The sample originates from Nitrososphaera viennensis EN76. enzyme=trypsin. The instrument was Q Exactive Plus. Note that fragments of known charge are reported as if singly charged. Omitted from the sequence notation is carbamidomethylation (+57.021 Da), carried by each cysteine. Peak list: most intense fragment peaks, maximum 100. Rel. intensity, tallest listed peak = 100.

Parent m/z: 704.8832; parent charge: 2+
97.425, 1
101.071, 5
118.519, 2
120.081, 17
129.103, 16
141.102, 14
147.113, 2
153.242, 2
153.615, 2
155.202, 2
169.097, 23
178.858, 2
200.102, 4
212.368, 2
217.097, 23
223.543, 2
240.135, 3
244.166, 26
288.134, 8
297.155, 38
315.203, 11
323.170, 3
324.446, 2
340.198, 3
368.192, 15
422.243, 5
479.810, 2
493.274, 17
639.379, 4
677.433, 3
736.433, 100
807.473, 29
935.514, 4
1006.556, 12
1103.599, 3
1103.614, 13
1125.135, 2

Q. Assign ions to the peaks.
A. immonium Q 101.071, immonium F 120.081, y1-H2O 129.103, int AP-CO 141.102, y1 147.113, int AP 169.097, int AQ 200.102, b2-H2O 217.097, int APA 240.135, y2 244.166, b3-H2O 288.134, int PAQ 297.155, y3 315.203, int PPQ 323.170, int APAQ 368.192, int PPQVA 493.274, y6 639.379, y7 736.433, y8 807.473, y9 935.514, y10 1006.556, y11 1103.614

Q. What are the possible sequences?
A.
* FSAPAQAPPQVAPK (confident, 99%)

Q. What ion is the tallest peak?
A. The ion y7 gives the peak at m/z 736.433; it corresponds to the last 7 residues (PPQVAPK), charge 1+.

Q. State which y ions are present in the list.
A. y1, y2, y3, y6, y7, y8, y9, y10 and y11.

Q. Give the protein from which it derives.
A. Zinc-ribbon domain-containing protein (NVIE_024670, A0A060HTD4), residues 107 to 120.

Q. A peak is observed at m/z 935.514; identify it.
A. The peak at m/z 935.514 is y9: the last 9 residues (QAPPQVAPK), charge 1+.